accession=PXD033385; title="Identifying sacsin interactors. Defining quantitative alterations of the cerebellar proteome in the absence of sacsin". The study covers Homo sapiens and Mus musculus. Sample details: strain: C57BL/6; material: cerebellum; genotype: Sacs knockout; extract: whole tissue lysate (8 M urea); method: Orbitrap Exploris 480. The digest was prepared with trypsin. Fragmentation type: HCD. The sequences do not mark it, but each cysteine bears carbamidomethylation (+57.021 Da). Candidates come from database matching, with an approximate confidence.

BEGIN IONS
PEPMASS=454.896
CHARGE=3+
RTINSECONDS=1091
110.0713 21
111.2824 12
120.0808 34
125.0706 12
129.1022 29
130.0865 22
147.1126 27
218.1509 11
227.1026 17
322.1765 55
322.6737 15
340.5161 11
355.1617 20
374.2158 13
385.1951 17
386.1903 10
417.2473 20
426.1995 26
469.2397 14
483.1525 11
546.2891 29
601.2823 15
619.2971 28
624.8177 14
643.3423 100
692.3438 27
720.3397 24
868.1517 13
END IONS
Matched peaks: 120.0808 [imm F], 129.1022 [y(1)-18], 130.0865 [y(1)-17], 147.1126 [y(1)], 218.1509 [y(2)], 227.1026 [int PE], 322.1765 [y(6)^2], 355.1617 [int PEQ], 385.1951 [b(3)], 417.2473 [y(4)], 426.1995 [int PEQA], 546.2891 [y(5)], 601.2823 [b(5)-18], 619.2971 [b(5)], 624.8177 [y(11)^2], 643.3423 [y(6)], 720.3397 [b(6)]
Candidates: {"NNRFSTPEQAAK": 0.99}
Chemical formula: C57H91N19O20
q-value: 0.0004
Neutral mass: 1361.666 Da